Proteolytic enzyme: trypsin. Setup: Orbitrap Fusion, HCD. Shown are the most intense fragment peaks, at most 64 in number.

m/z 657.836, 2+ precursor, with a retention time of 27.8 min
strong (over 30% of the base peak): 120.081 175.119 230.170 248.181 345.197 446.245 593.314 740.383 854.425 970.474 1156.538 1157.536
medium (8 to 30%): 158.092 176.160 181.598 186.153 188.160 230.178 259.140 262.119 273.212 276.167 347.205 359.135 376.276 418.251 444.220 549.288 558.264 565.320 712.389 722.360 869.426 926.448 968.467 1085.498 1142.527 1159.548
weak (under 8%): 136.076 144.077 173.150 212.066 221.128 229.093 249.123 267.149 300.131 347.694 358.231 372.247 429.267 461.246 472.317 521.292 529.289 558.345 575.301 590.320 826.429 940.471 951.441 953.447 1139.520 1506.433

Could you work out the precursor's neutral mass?
That works out to 1313.657 Da: (m/z − 1.00728) × 2.

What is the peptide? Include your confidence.
(+229.16)-DTFFNNATR
Posterior probability: 0.99

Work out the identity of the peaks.
120.081 = imm F, 158.092 = y1-NH3, 175.119 = y1, 221.128 = internal TF-CO, 229.093 = internal NN, 230.170 = intact tag, 249.123 = internal TF, 259.140 = y2-NH3, 262.119 = internal FN, 276.167 = y2, 300.131 = internal NNA, 345.197 = b1, 347.205 = y3, 418.251 = a2, 444.220 = y4-NH3, 446.245 = b2, 461.246 = y4, 558.264 = y5-NH3, 565.320 = a3, 593.314 = b3, 712.389 = a4, 722.360 = y6, 740.383 = b4, 826.429 = a5, 854.425 = b5, 869.426 = y7, 940.471 = a6, 951.441 = b6-NH3, 953.447 = y8-NH3, 968.467 = b6, 970.474 = y8

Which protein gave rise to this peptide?
Anoctamin (Ano4, A0A0G2K0I0), residues 451 to 459.

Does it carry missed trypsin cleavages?
No site was missed.

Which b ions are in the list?
b1, b2, b3, b4, b5 and b6.